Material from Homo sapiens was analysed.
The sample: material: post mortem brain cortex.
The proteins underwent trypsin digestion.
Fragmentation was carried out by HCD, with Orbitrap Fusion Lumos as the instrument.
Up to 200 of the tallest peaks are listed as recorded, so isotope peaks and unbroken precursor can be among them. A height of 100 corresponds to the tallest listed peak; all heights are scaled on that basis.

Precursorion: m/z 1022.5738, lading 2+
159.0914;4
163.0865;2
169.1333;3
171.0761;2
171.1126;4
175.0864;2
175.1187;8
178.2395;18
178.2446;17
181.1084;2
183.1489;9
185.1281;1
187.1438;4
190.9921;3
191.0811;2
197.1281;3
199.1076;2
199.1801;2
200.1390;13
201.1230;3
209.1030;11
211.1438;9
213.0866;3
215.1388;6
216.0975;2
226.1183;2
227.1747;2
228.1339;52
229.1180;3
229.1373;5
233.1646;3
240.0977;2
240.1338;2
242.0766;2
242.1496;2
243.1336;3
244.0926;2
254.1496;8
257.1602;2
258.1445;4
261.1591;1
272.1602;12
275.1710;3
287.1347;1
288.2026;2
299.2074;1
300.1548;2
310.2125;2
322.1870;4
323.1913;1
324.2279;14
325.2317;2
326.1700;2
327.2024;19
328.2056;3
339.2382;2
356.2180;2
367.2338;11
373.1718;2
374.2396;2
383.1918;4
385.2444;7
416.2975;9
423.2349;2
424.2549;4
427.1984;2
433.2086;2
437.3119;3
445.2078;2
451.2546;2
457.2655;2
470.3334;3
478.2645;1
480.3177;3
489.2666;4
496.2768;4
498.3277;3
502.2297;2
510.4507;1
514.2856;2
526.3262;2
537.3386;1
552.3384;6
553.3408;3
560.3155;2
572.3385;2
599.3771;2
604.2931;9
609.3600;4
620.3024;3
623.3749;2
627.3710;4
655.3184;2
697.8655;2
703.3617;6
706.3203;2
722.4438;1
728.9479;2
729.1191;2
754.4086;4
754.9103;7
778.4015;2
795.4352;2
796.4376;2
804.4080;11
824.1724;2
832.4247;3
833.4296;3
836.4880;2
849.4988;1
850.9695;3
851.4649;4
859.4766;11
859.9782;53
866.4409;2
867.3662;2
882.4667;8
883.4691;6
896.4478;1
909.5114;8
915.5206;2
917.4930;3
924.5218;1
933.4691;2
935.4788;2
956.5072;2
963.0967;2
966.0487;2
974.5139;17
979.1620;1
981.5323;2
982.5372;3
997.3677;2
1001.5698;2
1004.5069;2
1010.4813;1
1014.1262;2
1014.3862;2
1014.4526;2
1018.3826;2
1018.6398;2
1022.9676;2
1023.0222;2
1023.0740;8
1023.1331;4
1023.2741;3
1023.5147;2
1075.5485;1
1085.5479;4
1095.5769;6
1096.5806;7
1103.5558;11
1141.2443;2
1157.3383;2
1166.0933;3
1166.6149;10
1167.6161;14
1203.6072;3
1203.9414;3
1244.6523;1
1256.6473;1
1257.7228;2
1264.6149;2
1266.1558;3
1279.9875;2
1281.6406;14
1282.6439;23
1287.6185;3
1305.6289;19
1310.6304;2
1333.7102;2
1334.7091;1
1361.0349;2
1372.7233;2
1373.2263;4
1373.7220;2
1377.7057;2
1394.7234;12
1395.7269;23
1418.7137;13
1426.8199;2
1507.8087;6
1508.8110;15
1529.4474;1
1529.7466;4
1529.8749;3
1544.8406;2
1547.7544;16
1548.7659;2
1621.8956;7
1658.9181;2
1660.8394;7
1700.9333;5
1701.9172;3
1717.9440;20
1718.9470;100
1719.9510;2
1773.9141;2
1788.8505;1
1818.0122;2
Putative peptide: (carb)-AIVPILLDANVSTYDKIR - high
PTMs: carbamylation on the N-terminus; Monoisotopic mass: 2043.1364 Da; Intensity explained: 28%; Bonds covered: 14 of 17; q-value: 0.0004; Protein: Syntaxin-binding protein 1 (STXBP1, P61764); Protein positions: 389-406; Species: Homo sapiens
Labelled peaks:
y1	175.1187
a2	200.1390
b2	228.1339
b2 isotope	229.1373
y2	288.2026
a3	299.2074
int(LDA)	300.1548
int(IVP)	310.2125
int(PIL)	324.2279
int(PIL) isotope	325.2317
b3	327.2024
b3 isotope	328.2056
y3	416.2975
b4	424.2549
int(PILL)	437.3119
b5	537.3386
int(PILLD)	552.3384
int(PILLD) isotope	553.3408
int(PILLDA)	623.3749
y12^2	697.8655
y13^2	754.4086
y6-17	778.4015
y6	795.4352
y6 isotope	796.4376
y15-17^2	850.9695
y15-17^2 isotope	851.4649
y15^2	859.4766
y7	882.4667
y7 isotope	883.4691
y8	981.5323
y9	1095.5769
y9 isotope	1096.5806
y10	1166.6149
y10 isotope	1167.6161
y11-17	1264.6149
y11	1281.6406
y12-17	1377.7057
y12	1394.7234
y13	1507.8087
y15-17	1700.9333
y15	1717.9440